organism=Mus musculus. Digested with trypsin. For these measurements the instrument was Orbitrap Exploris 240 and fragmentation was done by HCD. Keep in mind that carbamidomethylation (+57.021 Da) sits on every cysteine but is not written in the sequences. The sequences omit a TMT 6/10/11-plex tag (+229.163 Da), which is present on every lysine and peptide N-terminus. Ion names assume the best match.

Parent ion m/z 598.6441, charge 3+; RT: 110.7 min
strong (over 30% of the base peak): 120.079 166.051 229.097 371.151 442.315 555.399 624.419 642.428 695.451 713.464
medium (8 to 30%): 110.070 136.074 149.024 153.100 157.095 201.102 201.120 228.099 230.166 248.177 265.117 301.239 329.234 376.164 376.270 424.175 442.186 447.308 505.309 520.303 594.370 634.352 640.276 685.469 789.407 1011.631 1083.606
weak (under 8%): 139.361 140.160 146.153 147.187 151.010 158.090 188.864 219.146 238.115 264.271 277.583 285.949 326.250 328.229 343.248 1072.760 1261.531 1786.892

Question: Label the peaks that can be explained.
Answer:
* 166.051 = y1 +M[+15.9949]
* 265.117 = y2 +V
* 640.276 = y5 +PMF
* 329.234 = b1 +V
* 442.315 = b2 +I
* 555.399 = b3 +I
* 642.428 = b4 +S
* 713.464 = b5 +A
* 1083.606 = b9
* 201.120 = y2-CH4SO
* 624.419 = b4-H2O
* 695.451 = b5-H2O
* 301.239 = a1
* 685.469 = a5
* 201.102 = int(PM-CO)
* 229.097 = int(PM)
* 371.151 = int(PSAD)
* 376.164 = int(PMF)
* 442.186 = int(PSADA)
* 120.079 = imm. F
* 230.166 = cleaved tag

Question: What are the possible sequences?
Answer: {"VIISAPSADAPMFVM[+15.9949]": "confident, 99%"}

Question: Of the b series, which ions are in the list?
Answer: b1, b2, b3, b4, b5 and b9.

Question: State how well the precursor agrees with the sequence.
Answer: The m/z should be 598.6508 in theory, so the error is -11.2 ppm.

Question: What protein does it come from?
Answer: Glyceraldehyde-3-phosphate dehydrogenase (Gapdh, P16858), residues 117 to 131 (shared; other genes: 4).

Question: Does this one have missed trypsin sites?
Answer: The peptide contains none.